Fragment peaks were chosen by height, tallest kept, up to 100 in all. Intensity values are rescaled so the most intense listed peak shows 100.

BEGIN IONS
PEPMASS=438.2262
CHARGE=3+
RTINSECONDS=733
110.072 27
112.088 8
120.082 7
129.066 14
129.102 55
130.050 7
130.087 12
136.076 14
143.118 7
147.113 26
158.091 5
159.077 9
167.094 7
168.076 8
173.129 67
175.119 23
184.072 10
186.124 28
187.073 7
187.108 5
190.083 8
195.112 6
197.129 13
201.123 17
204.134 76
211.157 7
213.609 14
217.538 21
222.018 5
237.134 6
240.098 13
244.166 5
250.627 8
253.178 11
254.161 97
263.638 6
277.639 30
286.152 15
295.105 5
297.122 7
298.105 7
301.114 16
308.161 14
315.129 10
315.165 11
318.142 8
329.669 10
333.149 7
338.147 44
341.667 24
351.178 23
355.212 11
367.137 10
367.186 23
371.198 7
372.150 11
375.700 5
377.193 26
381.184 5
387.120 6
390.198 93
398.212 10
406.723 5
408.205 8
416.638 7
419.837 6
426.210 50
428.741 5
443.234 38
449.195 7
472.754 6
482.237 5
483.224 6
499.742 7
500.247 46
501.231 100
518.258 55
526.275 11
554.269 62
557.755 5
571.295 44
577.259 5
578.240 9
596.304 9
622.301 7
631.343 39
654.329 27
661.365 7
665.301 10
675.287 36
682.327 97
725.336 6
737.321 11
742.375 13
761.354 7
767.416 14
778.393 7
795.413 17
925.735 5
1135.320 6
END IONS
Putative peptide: RPD[Carbamidomethyl]QQLQGEGK (uncertain, 50%) / [Carbamidomethyl]-RPDQQLQGEGK (uncertain, 40%)
Measured neutral mass: 1311.657 Da
Ion assignments (best match):
147.113: y1+
204.134: y2+
167.094: y3++
390.198: y4+
518.258: y5+
631.343: y6+
254.161: b2+
426.210: b3+
213.609: b3++
554.269: b4+
277.639: b4++
682.327: b5+
341.667: b5++
795.413: b6+
398.212: b6++
129.102: y1-H2O+
130.087: y1-NH3+
186.124: y2-H2O+
187.108: y2-NH3+
315.165: y3-H2O+
500.247: y5-H2O+
501.231: y5-NH3+
250.627: y5-H2O++
742.375: y7-NH3+
371.198: y7-H2O++
237.134: b2-NH3+
665.301: b5-NH3+
778.393: b6-NH3+
482.237: b8-NH3++
526.275: a4+
654.329: a5+
767.416: a6+
159.077: internal GE-CO
187.073: internal GE
297.122: internal QGE-H2O
301.114: internal D[Carbamidomethyl]Q
315.129: internal QGE
372.150: internal QGEG
112.088: immonium R-NH3

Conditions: In terms of species, the sample is from Homo sapiens. Digestion was done with trypsin. Acquisition details: instrument Q Exactive, fragmentation HCD.